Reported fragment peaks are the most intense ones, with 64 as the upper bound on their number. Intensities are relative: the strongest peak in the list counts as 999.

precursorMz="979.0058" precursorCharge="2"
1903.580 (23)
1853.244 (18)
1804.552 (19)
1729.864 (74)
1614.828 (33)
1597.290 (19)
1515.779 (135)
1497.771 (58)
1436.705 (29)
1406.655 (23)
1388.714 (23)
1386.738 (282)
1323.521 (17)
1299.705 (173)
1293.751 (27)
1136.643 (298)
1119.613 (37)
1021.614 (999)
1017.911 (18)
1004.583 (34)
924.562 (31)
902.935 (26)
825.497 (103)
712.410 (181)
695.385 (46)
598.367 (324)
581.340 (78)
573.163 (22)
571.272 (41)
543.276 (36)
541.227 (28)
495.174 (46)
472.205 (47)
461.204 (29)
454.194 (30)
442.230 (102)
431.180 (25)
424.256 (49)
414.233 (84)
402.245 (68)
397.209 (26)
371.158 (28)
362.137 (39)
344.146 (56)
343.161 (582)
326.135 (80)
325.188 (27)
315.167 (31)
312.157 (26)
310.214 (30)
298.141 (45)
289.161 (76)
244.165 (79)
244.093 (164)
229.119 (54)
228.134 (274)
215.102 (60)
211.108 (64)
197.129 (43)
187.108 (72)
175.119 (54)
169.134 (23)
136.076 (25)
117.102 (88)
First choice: VQDVESYDPVLNPVLNR [99%]
Modified residues: none
Monoisotopic mass: 1955.9953 Da
Error: +0.9 ppm
Source protein: Cytoplasmic dynein 1 heavy chain 1 (DYNC1H1, Q14204)
Location: 3635-3651
Precursor neutral mass: 1955.997 Da
Order not shown by the fragments: V1-Q2, P13-V14
Interpreted peaks: 136.076 immonium Y, 169.134 internal PV-CO, 175.119 y1, 187.108 internal DV-CO, 197.129 internal PV, 211.108 b2-NH3, 215.102 internal DV, 228.134 b2, 229.119 internal VE, 244.093 internal QD, 289.161 y2, 310.214 internal PVL, 312.157 internal DPV, 315.167 a3, 325.188 internal LNP, 326.135 b3-NH3, 343.161 b3, 344.146 internal DVE, 402.245 y3, 414.233 a4, 424.256 internal PVLN, 431.180 internal DVES, 442.230 b4, 472.205 internal QDVE, 495.174 internal ESYD, 543.276 a5, 571.272 b5, 581.340 y5-NH3, 598.367 y5, 695.385 y6-NH3, 712.410 y6, 825.497 y7, 924.562 y8, 1004.583 y9-NH3, 1021.614 y9, 1119.613 y10-NH3, 1136.643 y10, 1299.705 y11, 1386.738 y12, 1497.771 y13-H2O, 1515.779 y13, 1729.864 y15

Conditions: The origin of the sample is Homo sapiens. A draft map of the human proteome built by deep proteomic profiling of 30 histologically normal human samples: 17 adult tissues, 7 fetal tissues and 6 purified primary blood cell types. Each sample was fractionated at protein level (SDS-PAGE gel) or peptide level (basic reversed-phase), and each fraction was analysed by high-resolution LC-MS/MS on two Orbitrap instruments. The sample: clinical group: histologically normal; time: adult; material: gallbladder; extract: basic reversed-phase peptide fractionation; method: basic reversed-phase fractionation, LTQ Orbitrap Elite; fraction: 07. The technique used to fragment the peptides was HCD.